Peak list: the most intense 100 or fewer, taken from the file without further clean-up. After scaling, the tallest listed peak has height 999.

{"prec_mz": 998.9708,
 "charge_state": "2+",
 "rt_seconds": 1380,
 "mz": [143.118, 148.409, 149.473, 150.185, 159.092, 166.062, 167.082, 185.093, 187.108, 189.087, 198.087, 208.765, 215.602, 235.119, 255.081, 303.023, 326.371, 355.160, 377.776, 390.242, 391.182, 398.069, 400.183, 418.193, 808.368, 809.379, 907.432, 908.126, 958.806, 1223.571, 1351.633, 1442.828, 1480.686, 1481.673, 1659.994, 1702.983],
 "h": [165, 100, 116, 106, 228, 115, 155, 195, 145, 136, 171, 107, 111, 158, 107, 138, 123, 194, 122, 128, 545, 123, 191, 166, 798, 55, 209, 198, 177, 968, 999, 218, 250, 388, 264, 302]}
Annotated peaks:
  391.18 y4
  808.37 y8
  907.43 y9
  1223.57 y13
  1351.63 y15
  1480.69 y16
  418.19 b4
  189.09 y2-H2O
  185.09 b2-H2O
  400.18 b4-H2O
  187.11 int. SV
  809.38 y8+i
Matches:
  TTQSVEGATGSAVKSDSPSTS, probability 90%
Modified residues: none
Calculated monoisotopic mass: 1995.9233 Da
Explained intensity: 54%
Backbone bonds with an ion: 7 of 20
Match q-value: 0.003
Taxon: Homo sapiens
Measured neutral mass: 1995.927 Da
Residues the ladder does not order: T1-S4, G7-A8, T9-A12, K14-S17, P18-S21

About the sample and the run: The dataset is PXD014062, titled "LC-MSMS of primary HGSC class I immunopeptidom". This sample is of Homo sapiens origin. Sample details: material: ovarian tumor tissue; clinical group: high-grade serous ovarian carcinoma; extract: MHC class I immunoprecipitated peptides (W6/32). Protease: none. Instrument | Q Exactive HF.